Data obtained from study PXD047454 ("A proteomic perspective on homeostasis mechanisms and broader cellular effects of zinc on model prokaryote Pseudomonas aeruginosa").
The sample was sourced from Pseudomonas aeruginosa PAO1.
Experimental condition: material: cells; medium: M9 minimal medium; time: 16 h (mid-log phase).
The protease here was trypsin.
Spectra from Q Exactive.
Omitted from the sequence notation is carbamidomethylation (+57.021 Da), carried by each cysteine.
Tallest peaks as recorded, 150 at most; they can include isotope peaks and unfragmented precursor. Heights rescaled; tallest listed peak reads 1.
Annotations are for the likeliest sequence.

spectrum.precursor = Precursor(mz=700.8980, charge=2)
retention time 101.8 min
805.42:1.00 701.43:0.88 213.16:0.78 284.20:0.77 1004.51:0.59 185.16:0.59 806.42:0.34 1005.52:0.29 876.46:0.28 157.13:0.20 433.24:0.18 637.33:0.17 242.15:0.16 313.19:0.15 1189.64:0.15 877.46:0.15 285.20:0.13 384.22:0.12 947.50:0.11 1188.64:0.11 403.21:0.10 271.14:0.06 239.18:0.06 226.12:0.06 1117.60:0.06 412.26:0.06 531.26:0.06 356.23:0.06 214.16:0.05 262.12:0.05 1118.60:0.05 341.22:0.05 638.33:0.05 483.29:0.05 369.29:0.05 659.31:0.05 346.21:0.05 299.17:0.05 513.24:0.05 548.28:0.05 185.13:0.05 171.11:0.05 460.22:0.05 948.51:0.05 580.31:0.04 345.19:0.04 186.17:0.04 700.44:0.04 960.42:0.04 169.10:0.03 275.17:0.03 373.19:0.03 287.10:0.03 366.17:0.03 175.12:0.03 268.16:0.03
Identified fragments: [(275.17, "y2"), (346.21, "y3"), (433.24, "y4"), (580.31, "y5"), (637.33, "y6"), (805.42, "y8"), (403.21, "y8^2+"), (876.46, "y9"), (947.50, "y10"), (1004.51, "y11"), (1117.60, "y12"), (1188.64, "y13"), (213.16, "b2"), (284.20, "b3"), (185.16, "a2"), (157.13, "internal AI-CO"), (169.10, "internal AP"), (171.11, "internal VA"), (185.13, "internal AI"), (226.12, "internal PAG"), (242.15, "internal AIG"), (313.19, "internal AIGA"), (341.22, "internal VAIG"), (460.22, "internal PAGFS"), (531.26, "internal PAGFSA"), (186.17, "a2 13C"), (214.16, "b2 13C"), (285.20, "b3 13C"), (638.33, "y6 13C"), (806.42, "y8 13C"), (877.46, "y9 13C"), (1005.52, "y11 13C"), (1118.60, "y12 13C"), (1189.64, "y13 13C")]
First choice: IVAIGAAPAGFSAQK [99%]
Modifications: none | Molecular formula: C64H105N17O18 | Precursor mass error: -0.6 ppm | Source protein: Dihydroorotase-like protein (pyrC', Q51551) | Neutral mass: 1399.781 Da | Order taken from the database: I1-V2, P8-A9, Q14-K15